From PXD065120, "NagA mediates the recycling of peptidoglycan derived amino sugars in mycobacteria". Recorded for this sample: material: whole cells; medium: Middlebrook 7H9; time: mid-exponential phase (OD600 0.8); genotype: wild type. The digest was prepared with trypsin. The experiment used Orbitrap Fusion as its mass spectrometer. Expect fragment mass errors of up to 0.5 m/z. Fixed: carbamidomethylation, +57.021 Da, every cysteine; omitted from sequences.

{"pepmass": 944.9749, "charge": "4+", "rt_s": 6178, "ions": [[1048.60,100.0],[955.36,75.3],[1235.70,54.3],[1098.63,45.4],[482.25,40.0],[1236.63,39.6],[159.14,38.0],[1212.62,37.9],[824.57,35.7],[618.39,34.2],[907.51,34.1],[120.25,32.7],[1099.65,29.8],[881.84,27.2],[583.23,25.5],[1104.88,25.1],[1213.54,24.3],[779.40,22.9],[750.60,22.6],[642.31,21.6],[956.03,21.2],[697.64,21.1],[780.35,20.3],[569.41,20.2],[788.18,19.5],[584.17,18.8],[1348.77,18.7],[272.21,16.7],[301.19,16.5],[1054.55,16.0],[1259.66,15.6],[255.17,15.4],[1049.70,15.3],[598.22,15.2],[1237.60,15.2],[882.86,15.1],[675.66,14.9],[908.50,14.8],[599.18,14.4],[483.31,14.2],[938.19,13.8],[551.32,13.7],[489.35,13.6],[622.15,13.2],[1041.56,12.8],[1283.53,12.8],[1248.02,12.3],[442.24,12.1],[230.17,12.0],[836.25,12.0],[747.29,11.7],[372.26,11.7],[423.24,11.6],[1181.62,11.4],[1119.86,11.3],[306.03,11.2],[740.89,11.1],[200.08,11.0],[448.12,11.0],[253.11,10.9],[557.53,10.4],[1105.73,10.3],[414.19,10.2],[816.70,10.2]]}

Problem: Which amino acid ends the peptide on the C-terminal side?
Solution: Residue: arginine (R).

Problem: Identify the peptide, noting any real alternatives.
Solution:
1. AVDHAGIDQFTGAAGSALWFDANLLHGSGSNITPLPR (0.99)

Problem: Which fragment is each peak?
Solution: Imm-F at 120.25, Imm-W at 159.14, y2-NH3+ at 255.17, y2+ at 272.21, b4+ at 423.24, y4+ at 482.25, y4+ iso1 at 483.31, b6+ at 551.32, y12++ at 618.39, b13++ at 642.31, b8+ at 779.40, b9+ at 907.51, b9+ iso1 at 908.50, y18++ at 955.36, y10+ at 1041.56, b10+ at 1054.55, y11+ at 1098.63, y11+ iso1 at 1099.65, y20++ at 1104.88, b12+ at 1212.62, b12+ iso1 at 1213.54, y12+ at 1235.70, y12+ iso1 at 1236.63, y24++ at 1248.02, y25++ or b13+ at 1283.53, y13+ at 1348.77

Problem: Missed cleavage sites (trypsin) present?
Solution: No.

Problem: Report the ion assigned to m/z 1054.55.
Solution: The peak at m/z 1054.55 is b10+: the first 10 residues (AVDHAGIDQF), charge 1+.

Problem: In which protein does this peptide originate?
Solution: Ectoine hydroxylase (MSMEI_3808, I7GAT4), residues 232 to 268.

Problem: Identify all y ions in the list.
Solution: y2, y4, y10, y11, y12, y13, y18, y20 and y24.